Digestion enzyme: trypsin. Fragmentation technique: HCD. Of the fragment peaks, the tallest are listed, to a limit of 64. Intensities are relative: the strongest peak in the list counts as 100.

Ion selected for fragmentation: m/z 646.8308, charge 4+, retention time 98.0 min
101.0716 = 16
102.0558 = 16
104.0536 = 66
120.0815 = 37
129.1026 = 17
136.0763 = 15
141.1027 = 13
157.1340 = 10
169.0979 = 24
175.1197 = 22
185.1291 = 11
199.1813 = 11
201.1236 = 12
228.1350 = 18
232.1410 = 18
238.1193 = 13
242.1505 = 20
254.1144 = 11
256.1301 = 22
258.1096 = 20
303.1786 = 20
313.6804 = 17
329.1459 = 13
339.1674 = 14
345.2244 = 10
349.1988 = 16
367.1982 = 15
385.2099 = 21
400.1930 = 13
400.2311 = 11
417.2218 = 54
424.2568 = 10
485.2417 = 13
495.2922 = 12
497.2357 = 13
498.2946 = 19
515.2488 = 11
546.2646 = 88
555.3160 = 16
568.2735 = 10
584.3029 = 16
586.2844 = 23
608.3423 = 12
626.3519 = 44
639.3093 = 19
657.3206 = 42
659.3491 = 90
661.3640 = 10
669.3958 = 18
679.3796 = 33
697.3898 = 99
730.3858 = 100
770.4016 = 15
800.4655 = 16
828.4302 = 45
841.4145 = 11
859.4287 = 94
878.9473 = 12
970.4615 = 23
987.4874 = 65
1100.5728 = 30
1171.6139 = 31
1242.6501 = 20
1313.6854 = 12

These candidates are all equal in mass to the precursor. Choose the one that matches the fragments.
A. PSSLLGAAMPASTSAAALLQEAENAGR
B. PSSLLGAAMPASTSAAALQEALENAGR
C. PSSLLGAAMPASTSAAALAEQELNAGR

B; PSSLLGAAMPASTSAAALQEALENAGR.

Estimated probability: 99%
Annotation:
m/z 101.0716: immonium Q
m/z 102.0558: immonium E
m/z 104.0536: immonium M
m/z 141.1027: internal PA-CO
m/z 157.1340: internal AL-CO
m/z 169.0979: internal PA
m/z 175.1197: y1+
m/z 185.1291: internal AL
m/z 201.1236: internal SL
m/z 232.1410: y2+
m/z 238.1193: internal PAS-H2O
m/z 242.1505: internal LQ
m/z 254.1144: b3-H2O+
m/z 256.1301: internal PAS
m/z 258.1096: internal QE
m/z 303.1786: y3+
m/z 329.1459: internal QEA
m/z 367.1982: b4-H2O+
m/z 385.2099: b4+
m/z 400.1930: y4-NH3+
m/z 417.2218: y4+
m/z 485.2417: y9-H2O++
m/z 498.2946: b5+
m/z 515.2488: internal PASTSA
m/z 546.2646: y5+
m/z 555.3160: b6+
m/z 608.3423: b7-H2O+
m/z 626.3519: b7+
m/z 659.3491: y6+
m/z 669.3958: a8+
m/z 679.3796: b8-H2O+
m/z 697.3898: b8+
m/z 730.3858: y7+
m/z 828.4302: b9+
m/z 841.4145: y8-H2O+
m/z 859.4287: y8+
m/z 878.9473: y18++
m/z 970.4615: y9-NH3+
m/z 987.4874: y9+
m/z 1100.5728: y10+
m/z 1171.6139: y11+
m/z 1242.6501: y12+
m/z 1313.6854: y13+